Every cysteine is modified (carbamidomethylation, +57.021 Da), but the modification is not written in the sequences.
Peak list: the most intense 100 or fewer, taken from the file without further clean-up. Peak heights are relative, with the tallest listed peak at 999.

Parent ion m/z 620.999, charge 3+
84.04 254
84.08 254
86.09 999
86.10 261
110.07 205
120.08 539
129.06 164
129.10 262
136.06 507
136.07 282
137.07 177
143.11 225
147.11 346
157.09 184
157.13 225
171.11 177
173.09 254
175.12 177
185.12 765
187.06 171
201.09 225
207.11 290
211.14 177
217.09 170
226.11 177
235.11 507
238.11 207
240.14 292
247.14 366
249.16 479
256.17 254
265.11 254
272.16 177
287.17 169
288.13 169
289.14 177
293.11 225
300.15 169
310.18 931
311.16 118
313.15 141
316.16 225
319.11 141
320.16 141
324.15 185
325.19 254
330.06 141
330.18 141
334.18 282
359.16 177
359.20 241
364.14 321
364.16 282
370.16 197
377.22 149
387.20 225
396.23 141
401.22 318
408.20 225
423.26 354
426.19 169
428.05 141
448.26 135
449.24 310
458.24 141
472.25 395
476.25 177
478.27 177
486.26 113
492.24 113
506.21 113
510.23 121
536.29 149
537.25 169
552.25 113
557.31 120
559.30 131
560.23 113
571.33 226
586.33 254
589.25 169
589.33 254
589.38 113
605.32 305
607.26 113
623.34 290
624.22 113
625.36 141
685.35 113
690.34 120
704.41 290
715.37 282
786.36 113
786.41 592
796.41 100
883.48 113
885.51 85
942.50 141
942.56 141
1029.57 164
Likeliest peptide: IAAVSFVGSSGVAEYIYK
Certainty: probable, 90%
Molecular formula: C87H133N19O26
Monoisotopic mass: 1859.9669 Da
Explained intensity: 16%
Bond coverage: 8 of 17
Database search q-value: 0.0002
Neutral mass: 1859.975 Da
Marked peaks: 84.04 = Imm-E-H2O | 136.07 = Imm-Y | 256.17 = b3 | 310.18 = y2 | 423.26 = y3 | 571.33 = b6-H2O | 586.33 = y4 | 589.33 = b6 | 715.37 = y5 | 786.41 = y6 | 942.50 = y8

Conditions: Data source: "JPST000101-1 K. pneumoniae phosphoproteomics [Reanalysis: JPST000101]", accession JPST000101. Species of origin: Klebsiella pneumoniae. The sample: extract: phosphopeptide enrichment. The digestion used trypsin. The peptides were measured on TripleTOF 5600.